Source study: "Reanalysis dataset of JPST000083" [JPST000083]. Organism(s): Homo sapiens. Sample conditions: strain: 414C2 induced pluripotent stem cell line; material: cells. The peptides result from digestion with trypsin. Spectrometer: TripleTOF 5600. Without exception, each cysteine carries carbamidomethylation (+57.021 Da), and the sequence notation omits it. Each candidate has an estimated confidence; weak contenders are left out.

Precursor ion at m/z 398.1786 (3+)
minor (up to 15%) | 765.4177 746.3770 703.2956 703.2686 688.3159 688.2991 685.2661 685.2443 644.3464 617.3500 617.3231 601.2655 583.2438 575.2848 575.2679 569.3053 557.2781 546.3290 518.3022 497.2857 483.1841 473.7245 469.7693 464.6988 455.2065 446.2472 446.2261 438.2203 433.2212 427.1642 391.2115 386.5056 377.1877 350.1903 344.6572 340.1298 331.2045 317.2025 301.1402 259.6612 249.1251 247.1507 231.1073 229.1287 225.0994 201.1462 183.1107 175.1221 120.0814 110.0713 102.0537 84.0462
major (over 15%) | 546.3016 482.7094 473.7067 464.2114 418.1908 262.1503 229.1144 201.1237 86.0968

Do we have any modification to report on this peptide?
No, none to report.

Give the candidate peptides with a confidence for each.
DLEFSHSDSR, 0.99

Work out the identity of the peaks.
86.10 is imm L/I; 102.05 is imm E; 110.07 is imm H; 120.08 is imm F; 175.12 is y1; 201.12 is a2; 225.10 is int. SH; 229.11 is b2; 262.15 is y2; 301.14 is y5(2+); 344.66 is y6(2+); 418.19 is y7(2+); 464.21 is y4; 473.71 is y8-H2O(2+); 482.71 is y8(2+); 601.27 is y5; 688.30 is y6